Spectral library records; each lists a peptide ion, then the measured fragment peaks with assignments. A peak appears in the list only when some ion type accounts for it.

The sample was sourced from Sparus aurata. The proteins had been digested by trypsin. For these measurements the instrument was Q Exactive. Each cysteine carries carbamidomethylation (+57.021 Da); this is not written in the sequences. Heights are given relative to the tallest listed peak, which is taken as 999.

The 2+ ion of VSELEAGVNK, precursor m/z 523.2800
84.045 ... 269 = imm E-H2O
84.081 ... 459 = imm K-NH3
86.097 ... 999 = imm L/I
87.056 ... 188 = imm N
102.055 ... 444 = imm E
129.102 ... 685 = y1-H2O
130.086 ... 288 = y1-NH3
147.112 ... 483 = y1
159.112 ... 367 = a2
169.096 ... 177 = b2-H2O
187.107 ... 376 = b2
261.155 ... 302 = y2
298.138 ... 262 = b3-H2O
316.149 ... 86 = b3
417.243 ... 167 = y4
488.280 ... 202 = y5
617.322 ... 254 = y6
730.406 ... 216 = y7
859.449 ... 179 = y8
946.479 ... 195 = y9
Est. probability: 99%

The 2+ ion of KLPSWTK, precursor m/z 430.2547
70.065 ... 232 = imm P
74.060 ... 70 = imm T
84.081 ... 492 = imm K-NH3
86.096 ... 999 = imm L/I
101.107 ... 49 = a1
129.102 ... 846 = y1-H2O
130.086 ... 105 = y1-NH3
147.112 ... 213 = y1
159.091 ... 55 = imm W
224.174 ... 44 = b2-H2O
242.184 ... 33 = b2
248.159 ... 46 = y2
309.664 ... 52 = y5++
434.237 ... 41 = y3
521.269 ... 41 = y4
618.319 ... 238 = y5
Est. probability: 95%

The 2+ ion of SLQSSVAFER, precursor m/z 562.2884
84.045 ... 359 = imm E-H2O
86.097 ... 806 = imm L/I
101.071 ... 768 = imm Q
102.055 ... 79 = imm E
120.080 ... 280 = imm F
173.128 ... 999 = a2
175.118 ... 334 = y1
201.122 ... 268 = b2
304.160 ... 64 = y2
451.228 ... 123 = y3
453.225 ... 248 = y8-H2O++
522.265 ... 323 = y4
621.332 ... 137 = y5
708.363 ... 198 = y6
795.395 ... 534 = y7
906.428 ... 107 = y8-NH3
923.453 ... 266 = y8
Est. probability: 99%